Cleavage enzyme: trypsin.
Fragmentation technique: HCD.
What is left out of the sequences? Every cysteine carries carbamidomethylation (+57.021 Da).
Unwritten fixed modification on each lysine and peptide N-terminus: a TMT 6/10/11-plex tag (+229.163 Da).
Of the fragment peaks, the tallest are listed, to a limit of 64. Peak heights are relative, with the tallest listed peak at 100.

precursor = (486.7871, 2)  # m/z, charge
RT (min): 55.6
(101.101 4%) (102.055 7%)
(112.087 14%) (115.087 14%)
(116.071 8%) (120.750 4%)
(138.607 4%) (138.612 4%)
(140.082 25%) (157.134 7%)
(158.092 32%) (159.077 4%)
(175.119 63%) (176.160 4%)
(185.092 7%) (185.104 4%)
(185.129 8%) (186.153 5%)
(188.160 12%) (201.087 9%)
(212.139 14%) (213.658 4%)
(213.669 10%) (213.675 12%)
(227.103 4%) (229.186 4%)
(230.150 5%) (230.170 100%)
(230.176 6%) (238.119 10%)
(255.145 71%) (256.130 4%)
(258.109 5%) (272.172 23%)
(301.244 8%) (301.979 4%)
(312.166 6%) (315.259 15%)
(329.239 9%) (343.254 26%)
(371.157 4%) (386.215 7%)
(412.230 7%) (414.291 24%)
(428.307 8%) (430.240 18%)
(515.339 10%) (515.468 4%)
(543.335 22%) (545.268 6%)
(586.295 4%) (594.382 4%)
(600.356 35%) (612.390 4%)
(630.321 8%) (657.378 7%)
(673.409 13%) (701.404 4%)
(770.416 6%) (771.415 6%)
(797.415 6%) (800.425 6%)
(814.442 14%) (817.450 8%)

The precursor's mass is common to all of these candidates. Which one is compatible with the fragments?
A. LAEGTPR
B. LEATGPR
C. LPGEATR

A, which is LAEGTPR. Matched fragment ions of the b and y series: 9 for A, 7 for B and 3 for C.

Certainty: secure, 99%
Fragment annotation: 175.119 is y1, 272.172 is y2, 430.240 is y4, 630.321 is y6, 343.254 is b1, 414.291 is b2, 543.335 is b3, 600.356 is b4, 701.404 is b5, 158.092 is y1-17, 255.145 is y2-17, 412.230 is y4-18, 315.259 is a1, 515.339 is a3, 673.409 is a5, 159.077 is internal GT, 201.087 is internal AE, 238.119 is internal GTP-18, 256.130 is internal GTP, 258.109 is internal AEG, 102.055 is imm E, 112.087 is imm R-17, 230.170 is cleaved tag